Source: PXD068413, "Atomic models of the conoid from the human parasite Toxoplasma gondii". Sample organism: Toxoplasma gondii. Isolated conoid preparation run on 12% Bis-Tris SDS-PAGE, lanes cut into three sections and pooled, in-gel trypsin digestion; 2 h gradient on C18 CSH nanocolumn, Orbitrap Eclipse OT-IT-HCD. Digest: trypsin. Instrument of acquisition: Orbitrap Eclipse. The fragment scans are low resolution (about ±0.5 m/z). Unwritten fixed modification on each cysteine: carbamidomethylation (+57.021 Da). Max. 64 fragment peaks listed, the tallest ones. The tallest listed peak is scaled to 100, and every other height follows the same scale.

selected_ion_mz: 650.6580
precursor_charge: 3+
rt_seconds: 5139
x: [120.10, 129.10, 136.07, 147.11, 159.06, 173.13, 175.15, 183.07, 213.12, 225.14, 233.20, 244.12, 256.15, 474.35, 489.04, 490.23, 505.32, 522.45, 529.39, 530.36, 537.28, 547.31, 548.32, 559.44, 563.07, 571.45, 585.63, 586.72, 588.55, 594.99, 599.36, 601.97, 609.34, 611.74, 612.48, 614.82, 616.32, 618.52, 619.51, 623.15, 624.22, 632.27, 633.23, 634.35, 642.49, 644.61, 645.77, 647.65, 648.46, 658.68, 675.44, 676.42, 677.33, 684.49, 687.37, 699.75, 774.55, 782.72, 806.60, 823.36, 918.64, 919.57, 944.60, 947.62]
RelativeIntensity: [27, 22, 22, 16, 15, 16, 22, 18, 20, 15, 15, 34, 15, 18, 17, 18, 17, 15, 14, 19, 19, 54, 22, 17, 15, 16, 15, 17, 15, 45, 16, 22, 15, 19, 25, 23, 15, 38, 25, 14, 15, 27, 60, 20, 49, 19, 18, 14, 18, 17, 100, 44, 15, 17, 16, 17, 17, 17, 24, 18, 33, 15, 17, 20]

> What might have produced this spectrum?
GGEFGVASDVLGSVGAGDLSR, 0.99

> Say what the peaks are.
120.10 F immonium | 175.15 y(1) | 244.12 b(3) | 490.23 y(4) | 529.39 y(5)-H2O or b(6)-H2O | 530.36 y(5)-NH3 | 547.31 y(5) or b(6) | 618.52 y(6) | 675.44 y(7) | 676.42 y(7) isotope | 687.37 b(8)-H2O | 774.55 y(8) | 918.64 y(19)++